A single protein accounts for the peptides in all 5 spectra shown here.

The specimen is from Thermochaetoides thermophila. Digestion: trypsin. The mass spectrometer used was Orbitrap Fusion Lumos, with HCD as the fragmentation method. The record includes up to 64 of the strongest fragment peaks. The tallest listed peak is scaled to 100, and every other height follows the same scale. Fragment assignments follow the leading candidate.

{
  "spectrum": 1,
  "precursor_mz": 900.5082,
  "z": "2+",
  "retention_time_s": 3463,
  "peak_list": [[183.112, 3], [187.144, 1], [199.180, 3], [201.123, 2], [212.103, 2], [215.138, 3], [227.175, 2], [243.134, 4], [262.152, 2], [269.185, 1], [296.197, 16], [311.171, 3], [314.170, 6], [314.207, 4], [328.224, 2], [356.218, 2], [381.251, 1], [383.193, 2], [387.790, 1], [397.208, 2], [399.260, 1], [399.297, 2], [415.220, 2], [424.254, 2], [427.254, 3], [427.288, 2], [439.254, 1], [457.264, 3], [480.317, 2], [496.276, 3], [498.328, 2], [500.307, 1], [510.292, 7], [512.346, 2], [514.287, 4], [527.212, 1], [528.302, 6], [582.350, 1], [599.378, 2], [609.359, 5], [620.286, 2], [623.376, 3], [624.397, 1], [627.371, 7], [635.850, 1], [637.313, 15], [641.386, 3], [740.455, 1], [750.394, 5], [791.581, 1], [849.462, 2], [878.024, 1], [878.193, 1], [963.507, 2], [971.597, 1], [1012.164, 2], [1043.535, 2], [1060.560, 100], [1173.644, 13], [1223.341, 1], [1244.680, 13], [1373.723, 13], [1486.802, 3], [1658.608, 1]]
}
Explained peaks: 262.152: y2 +SR, 637.313: y5 +PMF, 750.394: y6 +L, 849.462: y7 +V, 963.507: y8 +N, 1060.560: y9 +P, 1173.644: y10 +L, 1244.680: y11 +A, 1373.723: y12 +E, 1486.802: y13 +I, 201.123: b2 +VT, 314.207: b3 +L, 427.288: b4 +I, 627.371: b6 +EA, 740.455: b7 +L, 620.286: y5-17, 1043.535: y9-17, 183.112: b2-18, 296.197: b3-18, 609.359: b6-18, 399.297: a4, 599.378: a6, 187.144: int TL-28, 199.180: int LI-28, 212.103: int PN, 215.138: int TL, 227.175: int LI, 243.134: int IE, 311.171: int PNV, 314.170: int IEA, 328.224: int TLI, 356.218: int LIE, 424.254: int LPNV, 427.254: int LIEA, 457.264: int TLIE
Assignment: VTLIEALPNVLPMFSR, probability 0.99

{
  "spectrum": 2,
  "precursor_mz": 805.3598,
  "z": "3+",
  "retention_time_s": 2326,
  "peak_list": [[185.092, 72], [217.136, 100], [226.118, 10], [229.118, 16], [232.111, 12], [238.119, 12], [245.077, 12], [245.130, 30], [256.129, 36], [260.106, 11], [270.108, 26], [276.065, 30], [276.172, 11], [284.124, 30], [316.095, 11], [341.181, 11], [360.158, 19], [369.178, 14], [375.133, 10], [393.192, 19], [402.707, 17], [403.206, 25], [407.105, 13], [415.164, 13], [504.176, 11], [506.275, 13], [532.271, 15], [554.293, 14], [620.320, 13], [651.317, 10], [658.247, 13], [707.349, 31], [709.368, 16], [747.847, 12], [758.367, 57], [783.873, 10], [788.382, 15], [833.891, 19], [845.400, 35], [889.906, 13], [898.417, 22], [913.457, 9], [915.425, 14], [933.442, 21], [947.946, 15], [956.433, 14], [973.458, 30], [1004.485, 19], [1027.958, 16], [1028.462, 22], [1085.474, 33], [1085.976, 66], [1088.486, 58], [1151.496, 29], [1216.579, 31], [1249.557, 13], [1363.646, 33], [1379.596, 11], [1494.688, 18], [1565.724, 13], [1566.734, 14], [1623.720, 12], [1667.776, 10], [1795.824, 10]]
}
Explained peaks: 532.271: y4, 758.367: y6 +PE, 845.400: y7 +S, 973.458: y8 +Q, 1088.486: y9 +D, 1216.579: y10 +K, 1363.646: y11 +F, 1494.688: y12 +M, 747.847: y12^2, 1565.724: y13 +A, 833.891: y14^2 +T, 1795.824: y15 +E, 898.417: y15^2, 947.946: y16^2 +V, 1027.958: y17^2 +C[+57.0215], 1085.474: y18^2 +D, 245.130: b2 +IM, 360.158: b3 +D, 956.433: y8-17, 889.906: y15-17^2, 217.136: a2, 229.118: int VE, 232.111: int C[+57.0215]V-28, 260.106: int C[+57.0215]V, 276.065: int DC[+57.0215], 276.172: int FK, 375.133: int DC[+57.0215]V, 407.105: int MDC[+57.0215], 504.176: int DC[+57.0215]VE, 1028.462: y17^2 M+1, 1085.976: y18^2 M+1, 1566.734: y13 M+1
Assignment: IMDC[+57.0215]VETAMFKDQSPEEIDR, probability 0.99
Probably co-isolated: SPAPGDVGKNPFADKNPFEDEAEPSNLSMR (4+), giving 185.092: b2, 256.129: b3, 393.192: y3, 506.275: y4, 620.320: y5, 707.349: y6, 933.442: y8, 1004.485: y9

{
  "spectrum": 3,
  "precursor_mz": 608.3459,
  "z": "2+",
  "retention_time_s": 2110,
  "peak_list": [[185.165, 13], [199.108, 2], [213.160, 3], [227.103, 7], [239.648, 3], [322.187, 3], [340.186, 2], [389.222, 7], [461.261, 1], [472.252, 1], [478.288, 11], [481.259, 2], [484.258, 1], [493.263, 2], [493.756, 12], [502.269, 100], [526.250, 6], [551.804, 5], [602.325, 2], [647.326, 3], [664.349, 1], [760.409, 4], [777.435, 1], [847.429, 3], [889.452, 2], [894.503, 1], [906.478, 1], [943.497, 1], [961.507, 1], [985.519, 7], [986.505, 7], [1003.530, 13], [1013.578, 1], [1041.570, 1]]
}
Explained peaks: 322.187: y2 +FR, 478.288: y3 +R, 664.349: y5 +AD, 777.435: y6 +I, 389.222: y6^2, 906.478: y7 +E, 1003.530: y8 +P, 502.269: y8^2, 551.804: y9^2 +V, 213.160: b2 +LV, 894.503: b8, 1041.570: b9 +F, 461.261: y3-17, 647.326: y5-17, 760.409: y6-17, 889.452: y7-17, 985.519: y8-18, 986.505: y8-17, 493.263: y8-18^2, 493.756: y8-17^2, 185.165: a2, 1013.578: a9, 199.108: int PE-28, 227.103: int PE, 340.186: int PEI, 526.250: int PEIAD
Assignment: LVPEIADRFR, probability 0.99

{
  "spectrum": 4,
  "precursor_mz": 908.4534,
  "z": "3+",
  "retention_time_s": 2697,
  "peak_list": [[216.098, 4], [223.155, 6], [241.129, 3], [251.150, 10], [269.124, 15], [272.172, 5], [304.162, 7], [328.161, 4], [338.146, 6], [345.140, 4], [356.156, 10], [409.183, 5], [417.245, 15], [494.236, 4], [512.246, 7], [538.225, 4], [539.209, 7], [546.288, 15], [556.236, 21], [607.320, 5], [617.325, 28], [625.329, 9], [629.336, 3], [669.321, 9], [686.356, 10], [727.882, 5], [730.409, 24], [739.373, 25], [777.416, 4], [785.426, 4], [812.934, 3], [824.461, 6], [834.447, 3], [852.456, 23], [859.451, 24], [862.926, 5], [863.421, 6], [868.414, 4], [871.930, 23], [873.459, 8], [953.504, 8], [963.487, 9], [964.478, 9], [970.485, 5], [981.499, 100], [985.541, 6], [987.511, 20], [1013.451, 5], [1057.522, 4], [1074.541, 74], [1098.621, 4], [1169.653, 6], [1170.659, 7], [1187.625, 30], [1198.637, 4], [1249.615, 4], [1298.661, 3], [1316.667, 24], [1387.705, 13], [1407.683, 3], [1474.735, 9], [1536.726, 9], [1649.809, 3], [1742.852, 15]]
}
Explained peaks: 304.162: y2 +ER, 417.245: y3 +L, 546.288: y4 +E, 617.325: y5 +A, 730.409: y6 +I, 859.451: y7 +E, 987.511: y8 +Q, 1074.541: y9 +S, 1187.625: y10 +I, 1316.667: y11 +E, 1387.705: y12 +A, 1474.735: y13 +S, 1742.852: y16 +PGN, 871.930: y16^2, 251.150: b2 +HL, 512.246: b5 +SSS, 625.329: b6 +L, 739.373: b7 +N, 852.456: b8 +L, 981.499: b9 +E, 1249.615: b12 +PGN, 1407.683: b14 +SA, 1536.726: b15 +E, 1649.809: b16 +I, 970.485: y8-17, 1057.522: y9-17, 1298.661: y11-18, 862.926: y16-18^2, 863.421: y16-17^2, 494.236: b5-18, 607.320: b6-18, 834.447: b8-18, 963.487: b9-18, 964.478: b9-17, 223.155: a2, 824.461: a8, 953.504: a9, 216.098: int SQ, 269.124: int PGN, 345.140: int SQE, 356.156: int PGNS, 556.236: int PGNSAE
Assignment: HLSSSLNLEPGNSAEISQEIAELER, probability 0.99
Probably co-isolated: NYPRPSVIAQAQQVALLSVGSAAQPR (3+), giving 272.172: y2, 629.336: y6, 686.356: y7, 785.426: y8, 985.541: y10, 1098.621: y11

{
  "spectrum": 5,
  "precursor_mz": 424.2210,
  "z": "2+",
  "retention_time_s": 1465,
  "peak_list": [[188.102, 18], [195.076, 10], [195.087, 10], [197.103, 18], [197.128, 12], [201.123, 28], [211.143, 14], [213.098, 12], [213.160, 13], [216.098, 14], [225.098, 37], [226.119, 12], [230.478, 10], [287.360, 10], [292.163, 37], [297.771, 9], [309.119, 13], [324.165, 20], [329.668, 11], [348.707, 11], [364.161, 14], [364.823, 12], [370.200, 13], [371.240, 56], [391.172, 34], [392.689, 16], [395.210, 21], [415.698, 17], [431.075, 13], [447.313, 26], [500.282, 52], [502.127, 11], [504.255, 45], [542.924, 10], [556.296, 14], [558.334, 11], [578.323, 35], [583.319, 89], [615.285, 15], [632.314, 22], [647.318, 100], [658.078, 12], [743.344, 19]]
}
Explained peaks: 371.240: y3 +PVR, 500.282: y4 +E, 647.318: y5 +M[+15.9949], 324.165: y5^2, 201.123: b2 +SI, 583.319: y5-64, 292.163: y5-64^2
Assignment: SIM[+15.9949]EPVR, probability 0.90

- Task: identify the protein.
  NADH:ubiquinone reductase (non-electrogenic) (CTHT_0027180, G0S6X2, Chaetomium thermophilum).

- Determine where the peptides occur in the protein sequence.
  SIMEPVR (168-174), IMDCVETAMFKDQSPEEIDR (259-278), LVPEIADRFR (309-318), VTLIEALPNVLPMFSR (319-334), HLSSSLNLEPGNSAEISQEIAELER (473-497).

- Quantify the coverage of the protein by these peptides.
  13% (78 of 580 residues).